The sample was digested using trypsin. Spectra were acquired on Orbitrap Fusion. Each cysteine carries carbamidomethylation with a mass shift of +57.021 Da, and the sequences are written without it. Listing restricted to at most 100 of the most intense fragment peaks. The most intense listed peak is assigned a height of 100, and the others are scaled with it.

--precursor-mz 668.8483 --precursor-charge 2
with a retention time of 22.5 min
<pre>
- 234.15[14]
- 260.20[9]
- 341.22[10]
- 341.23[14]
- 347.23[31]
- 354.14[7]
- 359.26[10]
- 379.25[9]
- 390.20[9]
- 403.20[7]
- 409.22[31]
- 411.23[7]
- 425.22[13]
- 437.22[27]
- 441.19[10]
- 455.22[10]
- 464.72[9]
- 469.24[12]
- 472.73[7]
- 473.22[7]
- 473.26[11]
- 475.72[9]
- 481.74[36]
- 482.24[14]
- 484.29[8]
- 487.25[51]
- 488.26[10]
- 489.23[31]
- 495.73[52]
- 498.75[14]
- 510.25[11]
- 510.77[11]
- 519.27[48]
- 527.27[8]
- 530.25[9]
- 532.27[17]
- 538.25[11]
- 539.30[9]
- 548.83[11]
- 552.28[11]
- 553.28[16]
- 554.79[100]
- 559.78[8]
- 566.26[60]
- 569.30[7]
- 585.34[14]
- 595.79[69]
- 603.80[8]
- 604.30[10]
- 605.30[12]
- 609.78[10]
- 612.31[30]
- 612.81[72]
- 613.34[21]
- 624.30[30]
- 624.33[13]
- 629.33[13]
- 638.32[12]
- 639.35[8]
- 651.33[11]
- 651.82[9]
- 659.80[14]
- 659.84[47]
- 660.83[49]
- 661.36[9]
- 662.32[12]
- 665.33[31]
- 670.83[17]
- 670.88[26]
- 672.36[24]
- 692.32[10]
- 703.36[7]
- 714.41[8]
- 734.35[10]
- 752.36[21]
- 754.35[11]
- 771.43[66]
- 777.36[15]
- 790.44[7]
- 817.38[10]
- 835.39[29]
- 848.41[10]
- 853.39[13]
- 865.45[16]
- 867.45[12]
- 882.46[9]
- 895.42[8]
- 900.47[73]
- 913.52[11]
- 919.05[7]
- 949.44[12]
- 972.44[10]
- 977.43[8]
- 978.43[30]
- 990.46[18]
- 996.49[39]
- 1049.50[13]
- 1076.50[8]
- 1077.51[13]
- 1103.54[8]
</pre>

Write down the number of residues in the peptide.
Residues: 11.

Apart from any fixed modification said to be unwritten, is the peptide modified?
No reportable modification.

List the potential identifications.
{"INIMLQHPENK": "fairly confident"}

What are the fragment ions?
y3 390.20
y4 487.25
y5 624.30
y6 752.36
y7 865.45
y8 996.49
y8++ 498.75
y10++ 612.31
b3 341.22
b5 585.34
b10++ 595.79
y4-H2O 469.24
y6-H2O 734.35
y7-NH3 848.41
y10-NH3++ 603.80
b9-NH3++ 530.25
precursor-H2O++ 659.84
y10-NH3++ isotope 604.30

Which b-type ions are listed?
b3, b5 and b10.